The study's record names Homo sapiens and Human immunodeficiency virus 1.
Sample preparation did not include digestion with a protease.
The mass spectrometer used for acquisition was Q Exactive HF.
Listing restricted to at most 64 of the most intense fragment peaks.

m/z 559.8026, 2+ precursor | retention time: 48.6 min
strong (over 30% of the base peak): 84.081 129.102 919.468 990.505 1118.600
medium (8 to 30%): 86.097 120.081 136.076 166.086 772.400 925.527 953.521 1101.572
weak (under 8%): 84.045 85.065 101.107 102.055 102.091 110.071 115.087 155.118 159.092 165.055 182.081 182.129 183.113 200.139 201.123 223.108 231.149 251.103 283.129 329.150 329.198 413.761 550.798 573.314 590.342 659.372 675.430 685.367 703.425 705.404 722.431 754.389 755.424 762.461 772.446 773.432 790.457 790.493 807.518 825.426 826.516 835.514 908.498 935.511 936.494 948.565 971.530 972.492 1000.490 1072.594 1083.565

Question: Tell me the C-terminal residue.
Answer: Residue: phenylalanine (F).

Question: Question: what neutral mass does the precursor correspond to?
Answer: 1117.591 Da. Working: subtract the proton mass 1.00728 from the m/z, then multiply by 2.

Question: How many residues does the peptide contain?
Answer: 9 residues in total.

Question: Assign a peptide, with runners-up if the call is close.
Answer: KAFSRISYF
Conf.: almost certain, 99%

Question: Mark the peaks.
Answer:
84.081  immonium K-NH3
86.097  immonium L/I
101.107  a1
120.081  immonium F
136.076  immonium Y
166.086  y1
182.129  b2-H2O
183.113  b2-NH3
200.139  b2
329.150  y2
329.198  b3-H2O
550.798  prec-H2O++
573.314  b5-NH3
590.342  b5
675.430  a6
685.367  y5
703.425  b6
754.389  y6-H2O
762.461  a7
772.400  y6
772.446  b7-H2O
773.432  b7-NH3
790.457  b7
919.468  y7
925.527  a8
935.511  b8-H2O
936.494  b8-NH3
953.521  b8
972.492  y8-H2O
990.505  y8
1118.600  prec

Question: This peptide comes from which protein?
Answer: Zinc finger protein 791 (ZNF791, Q3KP31, Homo sapiens), residues 363 to 371.

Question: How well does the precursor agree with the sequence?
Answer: From the calculated m/z, 559.8033, an error of -1.2 ppm follows.

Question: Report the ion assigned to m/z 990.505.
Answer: m/z: 990.505 | Ion: y8 | Description: the last 8 residues (AFSRISYF), charge 1+